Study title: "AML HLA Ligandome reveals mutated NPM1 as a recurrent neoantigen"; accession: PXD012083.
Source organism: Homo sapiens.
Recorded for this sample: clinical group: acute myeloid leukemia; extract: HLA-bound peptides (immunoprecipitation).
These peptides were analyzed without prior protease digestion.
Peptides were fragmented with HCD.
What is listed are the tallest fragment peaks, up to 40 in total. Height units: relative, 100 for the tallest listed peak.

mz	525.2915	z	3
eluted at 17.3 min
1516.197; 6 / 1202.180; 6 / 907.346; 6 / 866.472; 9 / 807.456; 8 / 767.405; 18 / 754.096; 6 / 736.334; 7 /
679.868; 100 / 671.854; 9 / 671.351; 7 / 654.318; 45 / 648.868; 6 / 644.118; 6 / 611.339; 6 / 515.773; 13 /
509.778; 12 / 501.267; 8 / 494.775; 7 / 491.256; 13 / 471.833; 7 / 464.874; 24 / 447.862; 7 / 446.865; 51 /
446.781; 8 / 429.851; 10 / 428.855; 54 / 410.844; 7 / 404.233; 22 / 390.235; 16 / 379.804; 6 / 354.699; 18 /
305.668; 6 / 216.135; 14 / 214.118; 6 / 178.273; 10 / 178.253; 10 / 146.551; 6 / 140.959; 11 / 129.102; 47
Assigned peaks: {"216.135": "b2", "354.699": "b6(2+)", "404.233": "b7(2+)", "491.256": "y4", "611.339": "y10(2+)", "654.318": "y5", "671.351": "y11-NH3(2+)", "671.854": "y11-NH3(2+) isotope", "679.868": "y11(2+)", "767.405": "y6", "807.456": "b7", "866.472": "y7"}
Peptide candidates:
- SKHRAQVIYTRNT (0.99)
Modified residues: none; Theoretical neutral mass: 1572.8485 Da; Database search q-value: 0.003; Measured neutral mass: 1572.853 Da